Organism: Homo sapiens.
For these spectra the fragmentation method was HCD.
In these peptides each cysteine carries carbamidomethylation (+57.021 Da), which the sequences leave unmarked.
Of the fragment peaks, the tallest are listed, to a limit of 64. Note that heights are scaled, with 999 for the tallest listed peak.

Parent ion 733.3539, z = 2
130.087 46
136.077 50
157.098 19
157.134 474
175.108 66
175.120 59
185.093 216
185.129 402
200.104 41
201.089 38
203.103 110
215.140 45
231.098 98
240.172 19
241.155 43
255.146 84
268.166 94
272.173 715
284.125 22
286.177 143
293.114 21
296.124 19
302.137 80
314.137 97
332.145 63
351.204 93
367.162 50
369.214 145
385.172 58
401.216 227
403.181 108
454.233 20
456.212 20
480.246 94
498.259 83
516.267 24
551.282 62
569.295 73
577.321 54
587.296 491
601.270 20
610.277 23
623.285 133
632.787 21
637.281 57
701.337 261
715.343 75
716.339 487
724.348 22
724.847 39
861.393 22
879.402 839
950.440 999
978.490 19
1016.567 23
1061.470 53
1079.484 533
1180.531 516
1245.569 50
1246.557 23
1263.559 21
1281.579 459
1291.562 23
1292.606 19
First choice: ALTTEAYEWEPR
Probability correct: 0.99
Modifications: none; Formula: C66H96N16O22; Calculated monoisotopic mass: 1464.6885 Da; Source protein: ELMO domain-containing protein 3 (ELMOD3, Q96FG2); Protein positions: 55-66; Taxon: Homo sapiens; Precursor neutral mass: 1464.693 Da; Order not shown by the fragments: A1-L2, A6-Y7, E8-W9
Marked peaks:
950.440	y7
272.173	y2
1079.484	y8
1180.531	y9
716.339	y5
157.134	a2
1281.579	y10
185.129	b2
401.216	y3
185.093	internal TT-H2O
369.214	b4-H2O
286.177	b3
203.103	internal TT
403.181	internal TTEA
231.098	internal TE
314.137	internal TTE-H2O
268.166	b3-H2O
255.146	y2-NH3
498.259	b5-H2O
302.137	internal TEA
569.295	b6-H2O
175.108	internal TT-CO
332.145	internal TTE
175.120	y1
1061.470	y8-H2O
136.077	imm Y
215.140	internal LT
724.847	parent-NH3++
201.089	internal EA
516.267	b5
724.348	parent-H2O++
284.125	internal TEA-H2O
1263.559	y10-H2O
293.114	internal YE